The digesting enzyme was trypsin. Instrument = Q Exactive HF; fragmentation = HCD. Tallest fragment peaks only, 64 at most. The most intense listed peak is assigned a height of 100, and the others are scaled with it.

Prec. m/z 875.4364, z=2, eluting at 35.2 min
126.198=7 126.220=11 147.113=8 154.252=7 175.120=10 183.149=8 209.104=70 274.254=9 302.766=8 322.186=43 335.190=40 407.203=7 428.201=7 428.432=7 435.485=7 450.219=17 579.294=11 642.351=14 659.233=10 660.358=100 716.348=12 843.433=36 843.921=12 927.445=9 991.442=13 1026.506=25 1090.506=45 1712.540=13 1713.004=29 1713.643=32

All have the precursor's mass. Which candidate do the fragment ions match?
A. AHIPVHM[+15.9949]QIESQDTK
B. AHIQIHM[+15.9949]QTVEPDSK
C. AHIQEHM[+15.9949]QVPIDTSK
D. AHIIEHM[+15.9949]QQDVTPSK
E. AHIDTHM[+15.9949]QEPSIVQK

(C)

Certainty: 99%
Matched peaks: 660.358 -> y6, 209.104 -> b2, 1090.506 -> b9, 322.186 -> b3, 335.190 -> y3, 843.433 -> p-64^2+, 1026.506 -> b9-64, 450.219 -> y4, 642.351 -> y6-18, 991.442 -> b8, 716.348 -> b6, 579.294 -> b5, 927.445 -> b8-64, 147.113 -> y1